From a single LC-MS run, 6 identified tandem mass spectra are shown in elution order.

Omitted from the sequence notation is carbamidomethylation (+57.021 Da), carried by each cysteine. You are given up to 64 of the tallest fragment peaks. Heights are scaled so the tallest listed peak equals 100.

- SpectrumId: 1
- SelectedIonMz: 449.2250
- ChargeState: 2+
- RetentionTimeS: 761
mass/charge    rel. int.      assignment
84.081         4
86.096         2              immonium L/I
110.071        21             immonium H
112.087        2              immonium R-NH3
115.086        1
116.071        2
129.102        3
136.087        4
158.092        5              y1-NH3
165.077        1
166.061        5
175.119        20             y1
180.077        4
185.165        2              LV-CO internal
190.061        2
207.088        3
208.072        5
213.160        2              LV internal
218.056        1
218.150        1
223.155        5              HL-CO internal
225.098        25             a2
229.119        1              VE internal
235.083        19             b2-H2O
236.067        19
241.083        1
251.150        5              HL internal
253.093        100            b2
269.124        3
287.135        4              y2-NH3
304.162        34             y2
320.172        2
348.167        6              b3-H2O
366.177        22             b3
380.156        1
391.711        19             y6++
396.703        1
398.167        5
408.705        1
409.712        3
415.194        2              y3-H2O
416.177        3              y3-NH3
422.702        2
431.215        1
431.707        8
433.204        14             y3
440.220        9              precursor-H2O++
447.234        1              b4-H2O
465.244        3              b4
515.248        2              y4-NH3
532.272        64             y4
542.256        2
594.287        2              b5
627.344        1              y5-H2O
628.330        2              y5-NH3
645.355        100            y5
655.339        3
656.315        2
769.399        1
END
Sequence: DHLVEER
Chance of being right: 99%

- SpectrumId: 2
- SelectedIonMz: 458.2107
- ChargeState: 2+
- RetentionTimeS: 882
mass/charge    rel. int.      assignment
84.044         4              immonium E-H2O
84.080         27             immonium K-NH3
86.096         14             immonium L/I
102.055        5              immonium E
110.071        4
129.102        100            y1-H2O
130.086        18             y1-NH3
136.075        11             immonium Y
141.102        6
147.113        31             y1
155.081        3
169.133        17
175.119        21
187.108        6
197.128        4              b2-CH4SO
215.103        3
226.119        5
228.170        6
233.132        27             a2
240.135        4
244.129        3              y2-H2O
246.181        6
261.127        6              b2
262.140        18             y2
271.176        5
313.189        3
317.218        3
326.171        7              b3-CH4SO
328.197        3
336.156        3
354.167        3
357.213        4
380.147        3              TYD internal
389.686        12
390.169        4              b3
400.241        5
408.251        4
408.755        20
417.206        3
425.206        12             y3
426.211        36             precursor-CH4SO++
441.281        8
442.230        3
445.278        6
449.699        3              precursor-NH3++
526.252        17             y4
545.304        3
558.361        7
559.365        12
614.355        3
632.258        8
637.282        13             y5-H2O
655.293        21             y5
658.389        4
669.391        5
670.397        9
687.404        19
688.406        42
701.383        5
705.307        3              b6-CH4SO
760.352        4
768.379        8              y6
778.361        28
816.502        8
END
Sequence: M(ox)LETYDK
Chance of being right: 99%
Looks chimeric with: VKELGAAVK, 2+, precursor 457.79. Ions: 228.170 -> b2, 246.181 -> y2, 317.218 -> y3, 357.213 -> b3, 445.278 -> y5, 558.361 -> y6, 669.391 -> b7, 687.404 -> y7

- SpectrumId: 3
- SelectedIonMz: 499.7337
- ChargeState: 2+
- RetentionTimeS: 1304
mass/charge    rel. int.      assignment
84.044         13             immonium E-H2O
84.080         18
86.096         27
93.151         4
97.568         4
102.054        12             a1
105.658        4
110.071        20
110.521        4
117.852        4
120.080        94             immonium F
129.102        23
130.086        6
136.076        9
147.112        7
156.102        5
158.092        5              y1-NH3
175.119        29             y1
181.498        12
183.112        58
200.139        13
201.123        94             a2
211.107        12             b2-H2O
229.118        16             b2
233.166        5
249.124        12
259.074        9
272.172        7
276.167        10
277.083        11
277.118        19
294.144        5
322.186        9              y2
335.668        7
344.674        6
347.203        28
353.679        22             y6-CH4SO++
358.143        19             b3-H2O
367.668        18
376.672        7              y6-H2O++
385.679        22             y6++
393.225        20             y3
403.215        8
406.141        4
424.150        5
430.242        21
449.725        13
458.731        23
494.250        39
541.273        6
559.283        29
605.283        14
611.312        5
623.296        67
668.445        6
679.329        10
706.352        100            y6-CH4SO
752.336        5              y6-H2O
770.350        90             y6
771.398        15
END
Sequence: EVM(ox)ETAFR
Chance of being right: 95%

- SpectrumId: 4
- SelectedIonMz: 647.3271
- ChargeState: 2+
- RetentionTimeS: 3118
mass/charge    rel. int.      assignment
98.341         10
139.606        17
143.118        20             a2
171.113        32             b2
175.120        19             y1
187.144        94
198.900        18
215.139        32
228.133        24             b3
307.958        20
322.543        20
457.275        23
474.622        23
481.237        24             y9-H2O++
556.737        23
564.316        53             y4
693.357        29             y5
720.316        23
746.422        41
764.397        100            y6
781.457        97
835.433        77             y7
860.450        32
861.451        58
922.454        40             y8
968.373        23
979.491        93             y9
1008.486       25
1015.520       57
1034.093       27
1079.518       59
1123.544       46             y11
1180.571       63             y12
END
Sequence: LGGSGSAAEEFIR
Chance of being right: 99%

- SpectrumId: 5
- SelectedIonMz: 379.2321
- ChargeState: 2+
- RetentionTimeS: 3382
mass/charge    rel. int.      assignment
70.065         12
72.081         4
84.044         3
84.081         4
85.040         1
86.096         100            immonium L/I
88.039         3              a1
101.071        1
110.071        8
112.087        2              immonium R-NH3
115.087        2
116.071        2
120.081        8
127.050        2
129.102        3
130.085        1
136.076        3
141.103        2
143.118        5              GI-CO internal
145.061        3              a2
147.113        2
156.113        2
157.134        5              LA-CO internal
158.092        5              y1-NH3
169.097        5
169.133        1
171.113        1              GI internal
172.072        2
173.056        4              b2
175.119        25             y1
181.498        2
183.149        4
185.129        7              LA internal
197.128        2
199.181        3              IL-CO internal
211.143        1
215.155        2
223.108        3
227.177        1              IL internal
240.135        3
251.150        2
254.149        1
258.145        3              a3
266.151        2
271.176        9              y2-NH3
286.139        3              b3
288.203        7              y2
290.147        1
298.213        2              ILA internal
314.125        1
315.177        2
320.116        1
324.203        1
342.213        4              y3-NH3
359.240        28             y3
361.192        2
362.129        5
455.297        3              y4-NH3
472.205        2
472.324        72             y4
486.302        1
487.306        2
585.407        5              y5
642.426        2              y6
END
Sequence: DGILALR
Chance of being right: 99%

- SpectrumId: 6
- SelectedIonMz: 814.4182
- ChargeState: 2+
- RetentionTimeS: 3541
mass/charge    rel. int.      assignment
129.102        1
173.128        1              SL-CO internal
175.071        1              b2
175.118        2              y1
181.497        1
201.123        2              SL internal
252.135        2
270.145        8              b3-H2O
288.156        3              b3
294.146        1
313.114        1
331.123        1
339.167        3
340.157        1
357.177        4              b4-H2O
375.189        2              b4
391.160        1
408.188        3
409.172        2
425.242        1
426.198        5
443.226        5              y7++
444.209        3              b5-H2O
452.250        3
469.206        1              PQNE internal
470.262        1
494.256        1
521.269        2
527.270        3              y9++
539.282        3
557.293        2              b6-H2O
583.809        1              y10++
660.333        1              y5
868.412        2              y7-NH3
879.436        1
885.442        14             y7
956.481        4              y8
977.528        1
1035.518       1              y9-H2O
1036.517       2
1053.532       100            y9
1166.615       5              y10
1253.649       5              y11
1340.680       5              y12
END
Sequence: SSLSSLPAPQNEIER
Chance of being right: 99%

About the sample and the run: The origin of the sample is Toxoplasma gondii ME49. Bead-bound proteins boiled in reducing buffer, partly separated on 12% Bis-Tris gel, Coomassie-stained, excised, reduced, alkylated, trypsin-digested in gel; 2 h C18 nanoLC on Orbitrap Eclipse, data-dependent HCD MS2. Experimental condition: strain: ME49; extract: in-gel tryptic digest. The protease here was trypsin. Acquisition instrument: Orbitrap Eclipse.